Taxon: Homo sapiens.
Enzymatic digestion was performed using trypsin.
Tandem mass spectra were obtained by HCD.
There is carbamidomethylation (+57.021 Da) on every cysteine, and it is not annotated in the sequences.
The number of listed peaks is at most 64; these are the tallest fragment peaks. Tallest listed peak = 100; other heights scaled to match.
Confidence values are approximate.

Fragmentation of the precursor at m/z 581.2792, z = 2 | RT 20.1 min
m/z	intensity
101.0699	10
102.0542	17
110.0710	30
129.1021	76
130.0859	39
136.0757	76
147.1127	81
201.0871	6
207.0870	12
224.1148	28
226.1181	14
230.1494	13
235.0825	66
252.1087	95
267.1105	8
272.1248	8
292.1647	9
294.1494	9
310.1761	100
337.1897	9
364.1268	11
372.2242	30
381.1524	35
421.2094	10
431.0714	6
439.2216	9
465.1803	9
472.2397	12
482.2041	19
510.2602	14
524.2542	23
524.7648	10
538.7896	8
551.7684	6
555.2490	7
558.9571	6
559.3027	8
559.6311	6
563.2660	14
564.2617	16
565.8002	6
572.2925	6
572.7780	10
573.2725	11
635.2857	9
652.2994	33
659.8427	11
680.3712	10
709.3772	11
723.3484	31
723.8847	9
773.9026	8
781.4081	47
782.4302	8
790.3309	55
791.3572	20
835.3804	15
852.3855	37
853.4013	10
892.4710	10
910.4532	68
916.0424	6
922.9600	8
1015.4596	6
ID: NHETVAAEYK [0.99]
Mods: none | Molecular formula: C50H76N14O18 | Calculated monoisotopic mass: 1160.5462 Da | Precursor error: -2.0 ppm | Matched intensity: 74% | Bonds covered: 8 of 9 | Organism: Homo sapiens
Ions assigned: 310.1761 -> y_2; 252.1087 -> b_2; 147.1127 -> y_1; 129.1021 -> y_1-H2O; 136.0757 -> immonium Y; 910.4532 -> y_8; 235.0825 -> b_2-NH3; 781.4081 -> y_7; 130.0859 -> y_1-NH3; 852.3855 -> b_8; 381.1524 -> b_3; 652.2994 -> b_6; 723.3484 -> b_7; 110.0710 -> immonium H; 224.1148 -> a_2; 524.2542 -> y_9^2+; 482.2041 -> b_4; 102.0542 -> immonium E; 564.2617 -> y_5-NH3; 510.2602 -> y_4; 563.2660 -> b_5-H2O; 364.1268 -> b_3-NH3; 572.7780 -> parent-NH3^2+; 421.2094 -> y_3-H2O; 680.3712 -> y_6; 635.2857 -> b_6-NH3; 439.2216 -> y_3; 292.1647 -> y_2-H2O; 465.1803 -> b_4-NH3; 272.1248 -> internal AAE; 267.1105 -> internal HE; 1015.4596 -> b_9; 201.0871 -> internal AE